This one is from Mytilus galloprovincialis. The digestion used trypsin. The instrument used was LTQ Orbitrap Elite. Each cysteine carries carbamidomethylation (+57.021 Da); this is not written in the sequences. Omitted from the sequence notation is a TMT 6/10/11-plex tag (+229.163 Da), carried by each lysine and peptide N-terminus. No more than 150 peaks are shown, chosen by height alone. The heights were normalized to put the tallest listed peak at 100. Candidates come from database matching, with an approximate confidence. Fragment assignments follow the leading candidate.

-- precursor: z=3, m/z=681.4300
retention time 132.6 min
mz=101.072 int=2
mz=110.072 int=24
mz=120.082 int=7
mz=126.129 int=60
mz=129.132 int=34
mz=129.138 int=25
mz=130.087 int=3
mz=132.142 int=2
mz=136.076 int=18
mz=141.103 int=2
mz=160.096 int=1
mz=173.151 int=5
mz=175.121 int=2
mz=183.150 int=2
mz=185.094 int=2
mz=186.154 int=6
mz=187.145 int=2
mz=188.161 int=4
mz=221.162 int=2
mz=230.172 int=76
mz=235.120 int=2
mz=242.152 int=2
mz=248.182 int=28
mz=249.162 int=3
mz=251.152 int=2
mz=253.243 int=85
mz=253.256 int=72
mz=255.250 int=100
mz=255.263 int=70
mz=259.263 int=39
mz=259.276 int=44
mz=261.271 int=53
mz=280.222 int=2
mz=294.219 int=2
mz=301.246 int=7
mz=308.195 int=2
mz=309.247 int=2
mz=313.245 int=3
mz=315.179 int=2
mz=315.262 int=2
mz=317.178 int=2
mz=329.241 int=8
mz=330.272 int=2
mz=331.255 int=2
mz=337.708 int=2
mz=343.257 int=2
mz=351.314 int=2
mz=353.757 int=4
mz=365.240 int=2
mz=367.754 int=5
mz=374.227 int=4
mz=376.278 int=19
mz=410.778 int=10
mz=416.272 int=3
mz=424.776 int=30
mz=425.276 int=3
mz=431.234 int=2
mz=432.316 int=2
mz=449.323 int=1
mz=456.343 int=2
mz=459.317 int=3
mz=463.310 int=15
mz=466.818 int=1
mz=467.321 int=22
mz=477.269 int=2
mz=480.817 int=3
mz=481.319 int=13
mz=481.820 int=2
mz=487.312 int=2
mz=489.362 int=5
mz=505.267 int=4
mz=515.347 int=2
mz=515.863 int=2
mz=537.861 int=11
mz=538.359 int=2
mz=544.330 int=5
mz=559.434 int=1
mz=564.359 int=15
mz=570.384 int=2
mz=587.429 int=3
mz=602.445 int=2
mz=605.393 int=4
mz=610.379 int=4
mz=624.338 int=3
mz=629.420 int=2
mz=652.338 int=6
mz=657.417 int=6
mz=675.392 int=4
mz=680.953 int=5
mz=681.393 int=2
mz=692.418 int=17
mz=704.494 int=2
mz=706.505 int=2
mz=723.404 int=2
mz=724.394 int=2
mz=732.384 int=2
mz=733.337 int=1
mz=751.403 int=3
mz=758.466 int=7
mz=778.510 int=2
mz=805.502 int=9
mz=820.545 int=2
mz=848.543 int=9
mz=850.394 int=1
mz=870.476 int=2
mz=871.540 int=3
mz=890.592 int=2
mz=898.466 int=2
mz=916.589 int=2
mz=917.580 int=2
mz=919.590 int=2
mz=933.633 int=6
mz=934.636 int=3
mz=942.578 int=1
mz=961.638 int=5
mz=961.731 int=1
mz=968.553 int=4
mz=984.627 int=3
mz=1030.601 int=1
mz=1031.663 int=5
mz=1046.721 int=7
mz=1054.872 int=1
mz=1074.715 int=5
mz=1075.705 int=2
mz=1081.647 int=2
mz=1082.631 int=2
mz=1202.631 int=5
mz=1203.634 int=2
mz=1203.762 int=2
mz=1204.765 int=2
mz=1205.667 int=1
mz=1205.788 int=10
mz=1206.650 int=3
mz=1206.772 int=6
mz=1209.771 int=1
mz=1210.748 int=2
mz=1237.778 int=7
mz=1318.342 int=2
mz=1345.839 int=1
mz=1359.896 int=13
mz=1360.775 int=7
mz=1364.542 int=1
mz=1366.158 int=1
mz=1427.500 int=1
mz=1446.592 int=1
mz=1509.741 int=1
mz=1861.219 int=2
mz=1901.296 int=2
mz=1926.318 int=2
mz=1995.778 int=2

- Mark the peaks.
  376.278 y1
463.310 y2
564.359 y3
692.418 y4
805.502 y5
1081.647 y7
587.429 b1
294.219 b1²⁺
367.754 b2²⁺
848.543 b3
424.776 b3²⁺
961.638 b4
481.319 b4²⁺
1074.715 b5
537.861 b5²⁺
1237.778 b6
675.392 y4-NH3
337.708 y4-H2O²⁺
559.434 a1
706.505 a2
820.545 a3
933.633 a4
1046.721 a5
101.072 imm Q
120.082 imm F
136.076 imm Y
230.172 tag ion
126.129 reporter
129.132 reporter
129.138 reporter
425.276 b3²⁺ 13C
481.820 b4²⁺ 13C
538.359 b5²⁺ 13C
934.636 a4 13C

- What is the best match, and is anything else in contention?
  KFNLLYLQTSK, probability 99%

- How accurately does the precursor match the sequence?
  Calc. m/z 681.4254, error +6.7 ppm.

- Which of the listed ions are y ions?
  y1, y2, y3, y4, y5 and y7.

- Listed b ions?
  b1, b2, b3, b4, b5 and b6.

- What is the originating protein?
  Uncharacterized protein (MGAL_10B062702, A0A8B6HUD4), residues 189 to 199.